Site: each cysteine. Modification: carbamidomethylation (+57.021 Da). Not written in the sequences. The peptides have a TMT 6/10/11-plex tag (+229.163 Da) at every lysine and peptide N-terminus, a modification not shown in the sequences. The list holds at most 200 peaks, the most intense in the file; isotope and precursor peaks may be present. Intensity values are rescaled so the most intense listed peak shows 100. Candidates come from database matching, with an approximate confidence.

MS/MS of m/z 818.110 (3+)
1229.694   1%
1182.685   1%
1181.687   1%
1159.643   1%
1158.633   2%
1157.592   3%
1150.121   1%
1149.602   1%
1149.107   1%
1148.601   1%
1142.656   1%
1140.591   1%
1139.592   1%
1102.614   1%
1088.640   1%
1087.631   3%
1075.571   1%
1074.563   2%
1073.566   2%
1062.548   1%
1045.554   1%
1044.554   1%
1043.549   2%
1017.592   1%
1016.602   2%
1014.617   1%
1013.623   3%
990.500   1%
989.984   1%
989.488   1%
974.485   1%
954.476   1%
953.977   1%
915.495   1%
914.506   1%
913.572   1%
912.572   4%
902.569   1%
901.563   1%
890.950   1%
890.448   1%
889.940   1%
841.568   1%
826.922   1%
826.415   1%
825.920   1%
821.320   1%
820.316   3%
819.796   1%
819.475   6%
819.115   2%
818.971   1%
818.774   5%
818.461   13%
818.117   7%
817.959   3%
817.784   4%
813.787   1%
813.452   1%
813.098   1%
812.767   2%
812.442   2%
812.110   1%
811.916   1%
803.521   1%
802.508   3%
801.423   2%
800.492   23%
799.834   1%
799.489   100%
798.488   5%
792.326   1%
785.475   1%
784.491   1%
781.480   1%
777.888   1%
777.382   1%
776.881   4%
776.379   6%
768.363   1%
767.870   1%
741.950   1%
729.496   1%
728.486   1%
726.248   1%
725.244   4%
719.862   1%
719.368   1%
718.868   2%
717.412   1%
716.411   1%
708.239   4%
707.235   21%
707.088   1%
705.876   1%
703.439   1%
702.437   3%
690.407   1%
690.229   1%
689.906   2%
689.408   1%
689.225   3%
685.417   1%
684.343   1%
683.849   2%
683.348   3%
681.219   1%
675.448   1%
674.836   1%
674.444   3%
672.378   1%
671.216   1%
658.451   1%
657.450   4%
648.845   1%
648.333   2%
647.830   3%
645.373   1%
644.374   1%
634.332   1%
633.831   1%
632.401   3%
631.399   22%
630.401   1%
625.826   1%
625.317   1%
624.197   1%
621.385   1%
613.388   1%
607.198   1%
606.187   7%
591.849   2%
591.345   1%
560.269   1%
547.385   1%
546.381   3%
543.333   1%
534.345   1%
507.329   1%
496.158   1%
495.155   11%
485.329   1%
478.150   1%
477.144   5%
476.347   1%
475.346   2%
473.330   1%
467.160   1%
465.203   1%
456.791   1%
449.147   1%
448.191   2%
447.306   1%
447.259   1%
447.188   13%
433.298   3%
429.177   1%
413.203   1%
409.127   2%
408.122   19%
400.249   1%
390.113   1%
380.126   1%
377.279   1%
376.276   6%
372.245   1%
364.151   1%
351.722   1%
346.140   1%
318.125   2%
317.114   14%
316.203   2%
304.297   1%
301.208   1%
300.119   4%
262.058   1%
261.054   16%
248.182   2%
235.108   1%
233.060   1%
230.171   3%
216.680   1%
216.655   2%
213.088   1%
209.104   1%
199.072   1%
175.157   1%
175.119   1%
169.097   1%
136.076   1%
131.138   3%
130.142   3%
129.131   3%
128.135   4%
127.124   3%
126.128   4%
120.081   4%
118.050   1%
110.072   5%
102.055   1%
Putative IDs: {"ALEEEIENHAADVQQAVK": 0.90}
Modified residues: only the fixed ones | Formula: C100[13C]8H176N26[15N]2O36 | Theoretical neutral mass: 2451.3011 Da | Bond coverage: 16 of 17 | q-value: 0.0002 | Protein: Microtubule-actin cross-linking factor 1 (Macf1, D3ZHV2) | Position in protein: 3431-3448
Fragment matches:
  376.28 y1
  776.38 b12(2+)
  110.07 imm. H
  126.13 tag reporter
  128.14 tag reporter
  776.88 b12(2+) 13C
  1087.63 y8
  130.14 tag reporter
  230.17 tag ion
  802.51 y5
  131.14 tag reporter
  1157.59 b8
  647.83 b9(2+)
  129.13 tag reporter
  546.38 y3
  683.35 b10(2+)
  127.12 tag reporter
  674.44 y4
  475.35 y2
  648.33 b9(2+) 13C
  801.42 b5
  683.85 b10(2+) 13C
  812.44 precursor-NH3(3+)
  1043.55 b7
  1016.60 y7
  718.87 b11(2+)
  901.56 y6
  1088.64 y8 13C
  825.92 b13(2+)
  777.38 b12(2+) 13C2
  889.94 b14(2+)
  914.51 b6
  1044.55 b7 13C
  719.37 b11(2+) 13C
  890.45 b14(2+) 13C
  785.48 y5-NH3
  826.42 b13(2+) 13C
  890.95 b14(2+) 13C2
  377.28 y1 13C
  953.98 b15(2+)
  547.39 y3 13C
  476.35 y2 13C
  989.98 b16(2+) 13C
  812.11 precursor-H2O(3+)
  989.49 b16(2+)
  674.84 b10-NH3(2+)
  672.38 b4
  767.87 b12-NH3(2+)
  102.06 imm. E
  954.48 b15(2+) 13C
  826.92 b13(2+) 13C2
  675.45 y4 13C
  1045.55 b7 13C2
  301.21 b1
  777.89 b12(2+) 13C3
  543.33 b3
  1140.59 b8-H2O 13C
  1139.59 b8-H2O
  902.57 y6 13C

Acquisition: This sample is of Rattus norvegicus origin. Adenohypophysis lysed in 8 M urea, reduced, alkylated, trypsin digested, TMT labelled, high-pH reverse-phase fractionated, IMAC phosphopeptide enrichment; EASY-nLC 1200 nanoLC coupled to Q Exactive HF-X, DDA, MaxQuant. Experimental condition: material: adenohypophysis; multiplexed conditions: negative control and GnRH (gonadorelin) treated. The digest was prepared with trypsin. How were the ions fragmented? By HCD.